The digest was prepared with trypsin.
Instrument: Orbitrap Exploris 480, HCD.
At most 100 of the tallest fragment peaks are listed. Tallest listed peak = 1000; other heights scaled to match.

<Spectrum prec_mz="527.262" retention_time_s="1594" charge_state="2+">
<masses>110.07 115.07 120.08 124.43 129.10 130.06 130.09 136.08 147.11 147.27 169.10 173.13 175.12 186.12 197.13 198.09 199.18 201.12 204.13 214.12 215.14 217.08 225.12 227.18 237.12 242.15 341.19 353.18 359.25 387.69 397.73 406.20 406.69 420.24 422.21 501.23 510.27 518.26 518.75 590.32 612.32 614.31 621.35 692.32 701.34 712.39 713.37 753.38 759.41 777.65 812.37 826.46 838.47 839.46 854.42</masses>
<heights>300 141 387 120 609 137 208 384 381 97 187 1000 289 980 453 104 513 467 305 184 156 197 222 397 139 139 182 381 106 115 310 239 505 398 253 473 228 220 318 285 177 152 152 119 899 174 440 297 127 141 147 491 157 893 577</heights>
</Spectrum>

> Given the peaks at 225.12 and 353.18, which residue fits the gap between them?
The peaks are 128.06 apart, matching glutamine (Q) with residue mass 128.06.

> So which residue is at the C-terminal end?
Lysine [K].

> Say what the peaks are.
147.11 → y1 +K
204.13 → y2 +G
341.19 → y3 +H
501.23 → y4 +C[+57.0215]
614.31 → y5 +L
701.34 → y6 +S
225.12 → b2 +[-17.0265]-QL
353.18 → b3 +Q
129.10 → y1-H2O
130.09 → y1-NH3
186.12 → y2-H2O
812.37 → y7-NH3
406.20 → y7-H2O++
406.69 → y7-NH3++
422.21 → b4-H2O
197.13 → a2
518.75 → prec-NH3++
110.07 → immonium H

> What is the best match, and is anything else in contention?
- [-17.0265]-QLQSLC[+57.0215]HGK, 99%